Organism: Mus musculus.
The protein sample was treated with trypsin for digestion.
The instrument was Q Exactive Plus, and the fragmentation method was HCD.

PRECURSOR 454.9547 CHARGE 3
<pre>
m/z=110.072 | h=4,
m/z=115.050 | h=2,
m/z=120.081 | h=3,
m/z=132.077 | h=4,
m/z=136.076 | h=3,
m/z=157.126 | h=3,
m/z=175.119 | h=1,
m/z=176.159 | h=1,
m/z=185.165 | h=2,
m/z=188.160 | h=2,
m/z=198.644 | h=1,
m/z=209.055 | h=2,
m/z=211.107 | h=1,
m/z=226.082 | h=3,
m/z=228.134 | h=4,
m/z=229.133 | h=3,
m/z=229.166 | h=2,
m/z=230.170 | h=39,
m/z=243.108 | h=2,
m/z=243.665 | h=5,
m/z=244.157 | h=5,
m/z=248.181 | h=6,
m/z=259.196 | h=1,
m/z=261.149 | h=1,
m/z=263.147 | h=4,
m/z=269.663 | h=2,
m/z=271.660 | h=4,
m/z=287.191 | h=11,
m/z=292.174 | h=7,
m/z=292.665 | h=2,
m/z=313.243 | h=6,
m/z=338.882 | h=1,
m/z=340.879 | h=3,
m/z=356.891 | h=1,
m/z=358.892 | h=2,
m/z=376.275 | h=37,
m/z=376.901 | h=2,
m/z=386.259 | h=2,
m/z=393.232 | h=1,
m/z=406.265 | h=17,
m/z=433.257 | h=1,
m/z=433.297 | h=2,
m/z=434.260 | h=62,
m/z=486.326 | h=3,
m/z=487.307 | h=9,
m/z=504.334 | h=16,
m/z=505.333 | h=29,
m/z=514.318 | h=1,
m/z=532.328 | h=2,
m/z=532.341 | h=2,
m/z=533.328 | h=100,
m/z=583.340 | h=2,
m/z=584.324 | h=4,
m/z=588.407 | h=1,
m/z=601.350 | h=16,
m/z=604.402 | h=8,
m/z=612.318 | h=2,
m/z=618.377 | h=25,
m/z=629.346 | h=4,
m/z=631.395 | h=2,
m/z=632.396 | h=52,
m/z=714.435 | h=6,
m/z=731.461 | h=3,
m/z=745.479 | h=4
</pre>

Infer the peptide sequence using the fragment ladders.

Neutral mass 1361.842 Da (precursor m/z 454.9547, 3+).

Here is the y series, read from the C-terminus and starting from water plus a proton (19.018):
y1 376.275: +357.257 = K(+229.16)
y2 504.334: +128.059 = Q
y3 618.377: +114.043 = N
y4 731.461: +113.084 = L/I
Remainder from the last y ion to MH+: 631.39 = a gap, not read here

b series, N-terminal end first, starting from the mass of a proton (1.007):
b1 287.191: +286.184 = G with the terminal +229.16
b2 434.260: +147.069 = F
b3 533.328: +99.068 = V
b4 632.396: +99.068 = V
b5 745.479: +113.083 = L/I
Going from the last b ion to the whole peptide (MH+ minus water): 599.36 = a gap, not read here

This spectrum was matched to (tmt)-GFVVINQK(tmt), which has a computed mass of 1361.844 Da. The masses do not tell L from I, so that choice is not read from the ladders.

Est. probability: 0.99
Labelled peaks:
m/z 120.081: immonium F
m/z 228.134: int. IN
m/z 230.170: whole tag
m/z 243.108: int. NQ
m/z 244.157: y2-17^2+
m/z 259.196: a1
m/z 287.191: b1
m/z 376.275: y1
m/z 406.265: a2
m/z 434.260: b2
m/z 486.326: y2-18
m/z 487.307: y2-17
m/z 504.334: y2
m/z 505.333: a3
m/z 533.328: b3
m/z 601.350: y3-17
m/z 604.402: a4
m/z 618.377: y3
m/z 632.396: b4
m/z 714.435: y4-17
m/z 731.461: y4
m/z 745.479: b5